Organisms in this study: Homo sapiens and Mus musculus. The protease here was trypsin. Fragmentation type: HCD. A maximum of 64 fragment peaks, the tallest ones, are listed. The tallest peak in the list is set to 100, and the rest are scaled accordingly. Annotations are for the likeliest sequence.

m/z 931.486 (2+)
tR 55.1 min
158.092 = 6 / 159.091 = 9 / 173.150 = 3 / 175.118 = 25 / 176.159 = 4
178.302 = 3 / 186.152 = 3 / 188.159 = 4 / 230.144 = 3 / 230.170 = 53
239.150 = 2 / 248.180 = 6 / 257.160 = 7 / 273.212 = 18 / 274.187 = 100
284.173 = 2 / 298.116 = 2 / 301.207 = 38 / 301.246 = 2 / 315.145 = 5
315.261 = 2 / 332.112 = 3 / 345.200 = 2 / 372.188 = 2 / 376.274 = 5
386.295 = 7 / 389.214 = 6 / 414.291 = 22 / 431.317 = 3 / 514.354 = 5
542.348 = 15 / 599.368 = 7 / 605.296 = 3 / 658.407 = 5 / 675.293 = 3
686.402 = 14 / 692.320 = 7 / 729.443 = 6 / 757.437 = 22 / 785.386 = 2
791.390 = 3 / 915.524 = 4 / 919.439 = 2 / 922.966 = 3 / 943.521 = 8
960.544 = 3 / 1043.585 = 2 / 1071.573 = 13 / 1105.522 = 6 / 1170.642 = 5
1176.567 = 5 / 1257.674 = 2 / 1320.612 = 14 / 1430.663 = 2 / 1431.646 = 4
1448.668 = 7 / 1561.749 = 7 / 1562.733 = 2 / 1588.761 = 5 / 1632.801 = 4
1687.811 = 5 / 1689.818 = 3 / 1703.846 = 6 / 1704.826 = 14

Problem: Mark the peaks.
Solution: y1 +R 175.118, y2 +V 274.187, y3 +D 389.214, y6 +SSE 692.320, y7 +V 791.390, y8 +Q 919.439, y9 +W 1105.522, y10 +A 1176.567, y12 +GS 1320.612, y13 +Q 1448.668, y14 +L 1561.749, b1 +[+229.1629]-A 301.207, b2 +L 414.291, b3 +Q 542.348, b4 +G 599.368, b5 +S 686.402, b6 +A 757.437, b7 +W 943.521, b8 +Q 1071.573, b9 +V 1170.642, b10 +S 1257.674, b13 +SED 1588.761, y1-NH3 158.092, y2-NH3 257.160, y3-NH3 372.188, y6-NH3 675.293, y13-H2O 1430.663, y13-NH3 1431.646, a1 273.212, a2 386.295, a3 514.354, a5 658.407, a6 729.443, a7 915.524, a8 1043.585, p-NH3²⁺ 922.966, internal WQ 315.145, Imm-W 159.091, whole tag 230.170

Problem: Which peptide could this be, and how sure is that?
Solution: [+229.1629]-ALQGSAWQVSSEDVR
Reliability: near certain

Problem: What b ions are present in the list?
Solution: b1, b2, b3, b4, b5, b6, b7, b8, b9, b10 and b13.

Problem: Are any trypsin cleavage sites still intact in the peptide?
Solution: There are none.

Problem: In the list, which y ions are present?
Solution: y1, y2, y3, y6, y7, y8, y9, y10, y12, y13 and y14.

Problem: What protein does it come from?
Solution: Ribosomal biogenesis protein LAS1L (LAS1L, Q9Y4W2, Homo sapiens), residues 632 to 646; number of other genes with the same peptide: 1.